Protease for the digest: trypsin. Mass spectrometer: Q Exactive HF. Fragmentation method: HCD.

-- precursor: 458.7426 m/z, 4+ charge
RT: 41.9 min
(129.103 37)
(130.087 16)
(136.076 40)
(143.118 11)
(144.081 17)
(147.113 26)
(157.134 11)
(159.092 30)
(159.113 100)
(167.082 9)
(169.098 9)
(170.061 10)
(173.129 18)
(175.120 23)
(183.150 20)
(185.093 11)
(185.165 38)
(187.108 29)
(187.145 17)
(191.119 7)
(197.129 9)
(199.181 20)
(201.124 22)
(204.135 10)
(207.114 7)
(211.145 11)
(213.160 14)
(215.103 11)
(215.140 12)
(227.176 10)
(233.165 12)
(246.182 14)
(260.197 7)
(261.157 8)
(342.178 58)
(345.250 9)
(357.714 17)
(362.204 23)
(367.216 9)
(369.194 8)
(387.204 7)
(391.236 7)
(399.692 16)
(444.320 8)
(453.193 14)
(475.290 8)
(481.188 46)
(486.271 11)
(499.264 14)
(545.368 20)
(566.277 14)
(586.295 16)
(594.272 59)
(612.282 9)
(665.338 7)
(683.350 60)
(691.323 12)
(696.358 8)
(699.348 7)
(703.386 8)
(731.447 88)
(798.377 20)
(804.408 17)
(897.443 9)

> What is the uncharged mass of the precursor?
Neutral mass = 4 × (m/z − 1.00728) = 1830.941 Da.

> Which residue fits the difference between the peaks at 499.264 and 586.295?
With a residue mass of 87.032, serine (S) matches the gap of 87.031.

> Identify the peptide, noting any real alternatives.
EMTHLPIIVDPSHGTGK
Confidence in the match: 99%

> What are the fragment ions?
  129.103 y1-H2O
  130.087 y1-NH3
  147.113 y1
  187.108 y2-NH3
  204.135 y2
  342.178 y7(2+)
  362.204 y4
  399.692 y8(2+)
  481.188 b4-H2O
  499.264 y5
  586.295 y6
  594.272 b5-H2O
  612.282 b5
  665.338 y7-H2O
  683.350 y7
  691.323 b6-H2O
  798.377 y8
  804.408 b7-H2O
  897.443 y9

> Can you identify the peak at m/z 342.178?
What appears at m/z 342.178 is y7(2+), namely the last 7 residues (PSHGTGK), charge 2+.

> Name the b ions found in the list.
b5.

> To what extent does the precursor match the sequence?
The calculated value is m/z 458.7397, and the resulting error is +6.3 ppm.